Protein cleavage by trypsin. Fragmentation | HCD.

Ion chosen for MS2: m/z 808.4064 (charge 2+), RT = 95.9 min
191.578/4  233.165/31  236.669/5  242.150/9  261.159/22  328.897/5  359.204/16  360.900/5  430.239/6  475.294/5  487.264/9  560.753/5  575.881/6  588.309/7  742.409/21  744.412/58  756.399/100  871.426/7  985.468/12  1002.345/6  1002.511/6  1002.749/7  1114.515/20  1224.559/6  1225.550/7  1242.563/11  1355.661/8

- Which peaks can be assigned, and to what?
  233.165	a2
242.150	int. LQ
261.159	b2
359.204	y3
430.239	y4
487.264	y5
588.309	y6
756.399	y8
871.426	y9
985.468	y10
1114.515	y11
1224.559	y12-H2O
1225.550	y12-NH3
1242.563	y12
1355.661	y13

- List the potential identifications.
    FLLQENDPATGAPSR	99%

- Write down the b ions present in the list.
  b2.

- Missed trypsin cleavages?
  There are none.

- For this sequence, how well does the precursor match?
  -1.2 ppm, based on a calculated m/z of 808.4074.